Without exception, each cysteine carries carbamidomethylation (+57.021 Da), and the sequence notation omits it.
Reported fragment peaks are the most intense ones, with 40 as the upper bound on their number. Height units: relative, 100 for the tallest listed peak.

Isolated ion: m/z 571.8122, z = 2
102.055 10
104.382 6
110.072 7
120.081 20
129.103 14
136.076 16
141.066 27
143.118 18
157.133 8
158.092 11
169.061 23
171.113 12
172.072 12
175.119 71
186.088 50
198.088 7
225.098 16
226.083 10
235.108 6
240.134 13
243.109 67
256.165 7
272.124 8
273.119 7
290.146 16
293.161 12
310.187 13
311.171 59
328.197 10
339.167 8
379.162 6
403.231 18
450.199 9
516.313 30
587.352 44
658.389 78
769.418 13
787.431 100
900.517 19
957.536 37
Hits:
* ANGLEAALLDR | almost certain, 99%
Modifications: none
Calculated monoisotopic mass: 1141.6091 Da
Share of listed intensity explained: 75%
Species: Bordetella bronchiseptica
Measured neutral mass: 1141.610 Da
Order taken from the database: A1-N2
Peak identities: 102.055: imm E | 143.118: internal GL-CO | 158.092: a2 | 169.061: b2-NH3 | 171.113: internal GL | 172.072: internal NG | 175.119: y1 | 186.088: b2 | 225.098: b3-H2O | 226.083: b3-NH3 | 243.109: b3 | 256.165: internal AAL | 272.124: internal EAA | 273.119: y2-NH3 | 290.146: y2 | 339.167: b4-NH3 | 403.231: y3 | 516.313: y4 | 587.352: y5 | 658.389: y6 | 769.418: y7-H2O | 787.431: y7 | 900.517: y8 | 957.536: y9

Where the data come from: Source organism: Bordetella bronchiseptica. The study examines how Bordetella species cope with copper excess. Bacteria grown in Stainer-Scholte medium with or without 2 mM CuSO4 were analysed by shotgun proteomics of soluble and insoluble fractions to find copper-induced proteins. Recorded for this sample: material: cells; medium: Stainer-Scholte medium. The protease here was trypsin. The measurements were made on Q Exactive.